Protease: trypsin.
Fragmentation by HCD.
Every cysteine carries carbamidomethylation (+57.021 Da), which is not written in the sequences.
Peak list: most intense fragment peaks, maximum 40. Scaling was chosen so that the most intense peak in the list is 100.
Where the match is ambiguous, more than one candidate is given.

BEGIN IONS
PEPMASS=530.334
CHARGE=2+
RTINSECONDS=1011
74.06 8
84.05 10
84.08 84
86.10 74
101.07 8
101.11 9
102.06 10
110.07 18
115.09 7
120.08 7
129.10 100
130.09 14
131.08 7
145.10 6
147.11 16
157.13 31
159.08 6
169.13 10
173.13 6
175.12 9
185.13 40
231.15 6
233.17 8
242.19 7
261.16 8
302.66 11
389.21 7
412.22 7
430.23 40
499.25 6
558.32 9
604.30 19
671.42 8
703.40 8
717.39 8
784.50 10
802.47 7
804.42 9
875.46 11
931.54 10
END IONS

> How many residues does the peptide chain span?
The peptide is 9 residues long.

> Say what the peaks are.
y1 +K = 147.11 | y4 +PAD = 430.23 | y5 +K = 558.32 | y6 +I = 671.42 | y7 +I = 784.50 | y8 +F = 931.54 | y1-H2O = 129.10 | y1-NH3 = 130.09 | y4-H2O = 412.22 | a1 = 101.11 | imm K-NH3 = 84.08 | imm L/I = 86.10 | imm F = 120.08

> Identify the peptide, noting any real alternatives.
1. KFIIKPADK: 0.99

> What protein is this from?
Antigen II/3 (elp, Q05768), residues 256 to 264 (not unique: other genes encoding it, 1).

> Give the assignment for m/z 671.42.
The ion at m/z 671.42 is y6, corresponding to the last 6 residues (IKPADK), charge 1+.